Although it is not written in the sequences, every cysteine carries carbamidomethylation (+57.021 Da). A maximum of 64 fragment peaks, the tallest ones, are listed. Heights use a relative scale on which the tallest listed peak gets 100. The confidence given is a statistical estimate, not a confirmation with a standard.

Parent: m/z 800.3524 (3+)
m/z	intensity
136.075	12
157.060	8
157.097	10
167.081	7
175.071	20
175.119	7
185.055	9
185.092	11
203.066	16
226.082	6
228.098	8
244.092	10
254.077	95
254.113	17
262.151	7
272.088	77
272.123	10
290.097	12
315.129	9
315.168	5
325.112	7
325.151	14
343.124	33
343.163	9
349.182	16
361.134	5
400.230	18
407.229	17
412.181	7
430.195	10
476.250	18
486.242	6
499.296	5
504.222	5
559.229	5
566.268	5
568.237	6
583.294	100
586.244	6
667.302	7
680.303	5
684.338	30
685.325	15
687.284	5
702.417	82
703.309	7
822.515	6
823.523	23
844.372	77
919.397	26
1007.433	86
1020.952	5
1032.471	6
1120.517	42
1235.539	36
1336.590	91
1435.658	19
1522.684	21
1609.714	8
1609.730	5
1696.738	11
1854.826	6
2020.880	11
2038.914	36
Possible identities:
1. DSSAPSSASSSVTDLYCTPHSSR, 99%
PTMs: only the fixed ones
Elemental formula: C96H151N29O41S
Residues whose order the peaks leave open: D1-S2, P5-S6, S7-A8
Fragment ions:
y1: 175.12
y2: 262.15
y3: 349.18
y4: 486.24
y5: 583.29
y6: 684.34
y7: 844.37
y8: 1007.43
y8^2: 504.22
y9: 1120.52
y10: 1235.54
y11: 1336.59
y12: 1435.66
y13: 1522.68
y14: 1609.73
y15: 1696.74
y17: 1854.83
y19: 2038.91
b2: 203.07
b3: 290.10
b4: 361.13
y5-NH3: 566.27
y17-NH3^2: 919.40
y19-H2O: 2020.88
b2-H2O: 185.06
b3-H2O: 272.09
b4-H2O: 343.12
a2: 175.07
internal PS-CO: 157.10
internal PS-H2O: 167.08
internal PS: 185.09
internal PSS-H2O: 254.11
internal PSS: 272.12
internal SSAP: 343.16
internal PSSAS: 430.20
Y immonium: 136.08

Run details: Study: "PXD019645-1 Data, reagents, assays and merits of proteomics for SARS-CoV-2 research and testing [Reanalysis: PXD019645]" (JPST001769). The digesting enzyme was trypsin. Acquisition was done on Orbitrap Fusion Lumos.